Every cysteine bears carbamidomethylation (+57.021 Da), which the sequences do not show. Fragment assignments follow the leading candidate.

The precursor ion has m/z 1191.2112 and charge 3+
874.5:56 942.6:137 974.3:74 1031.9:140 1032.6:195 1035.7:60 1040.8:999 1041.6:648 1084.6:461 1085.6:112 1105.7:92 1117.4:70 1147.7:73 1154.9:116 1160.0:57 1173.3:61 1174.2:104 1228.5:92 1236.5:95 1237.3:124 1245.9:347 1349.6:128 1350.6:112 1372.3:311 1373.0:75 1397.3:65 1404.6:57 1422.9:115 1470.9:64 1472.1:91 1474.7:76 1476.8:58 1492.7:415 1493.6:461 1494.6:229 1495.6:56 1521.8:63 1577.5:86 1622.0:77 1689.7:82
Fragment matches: y10 1105.7; y14 1521.8; y17++ 942.6; y19++ 1040.8; y21++ 1154.9; y22++ 1228.5; b9 1117.4; b12 1492.7; b12-H2O 1474.7; a10 1236.5; y12 or b23++ 1349.6; b12 M+1 1493.6
Peptide matches:
#1 LDFQEFSSYM[Oxidation]DIPVFNTGDPFTENNSVINSK (prob. 60%)
Observed mass: 3570.612 Da

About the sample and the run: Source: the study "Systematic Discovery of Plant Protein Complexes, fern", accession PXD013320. The material is from Ceratopteris richardii. The sample: run type: fraction series; material: frond extract; extract: native extract, size exclusion chromatography. Proteins were proteolysed with trypsin. Acquisition was done on Orbitrap Fusion. Expect fragment mass errors of up to 0.5 m/z.